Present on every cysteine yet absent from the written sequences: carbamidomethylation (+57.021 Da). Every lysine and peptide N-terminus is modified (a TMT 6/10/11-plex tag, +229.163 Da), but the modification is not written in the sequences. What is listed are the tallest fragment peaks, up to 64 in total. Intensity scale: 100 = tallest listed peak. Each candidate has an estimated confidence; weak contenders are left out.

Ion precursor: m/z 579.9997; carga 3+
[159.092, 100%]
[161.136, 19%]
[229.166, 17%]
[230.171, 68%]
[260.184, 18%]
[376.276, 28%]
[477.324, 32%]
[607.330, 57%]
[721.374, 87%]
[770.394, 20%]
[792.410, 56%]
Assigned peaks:
| m/z | ion |
|---|---|
| 376.28 | y1 |
| 477.32 | y2 |
| 607.33 | b3 |
| 721.37 | b4 |
| 792.41 | b5 |
| 159.09 | imm(W) |
| 230.17 | tag ion |
Candidate sequences:
1) VDYNAVAWLTK [almost certain, 99%]
PTMs: only the fixed ones
Elemental formula: C76[13C]8H130N16[15N]2O21
Calculated mass: 1736.9867 Da
Cleavages seen: 5 of 10
From protein: Myosin-11a isoform X1 (myh11a, A0A8M9QFE6)
Location: 591-601
Order not fixed by the main ion series: V1-Y3, V6-L9

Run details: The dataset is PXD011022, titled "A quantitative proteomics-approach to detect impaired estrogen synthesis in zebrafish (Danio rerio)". This one is from Danio rerio. Experimental condition: material: testis; time: 21 days exposure. Proteolytic enzyme: trypsin. The mass spectrometer used for acquisition was Q Exactive.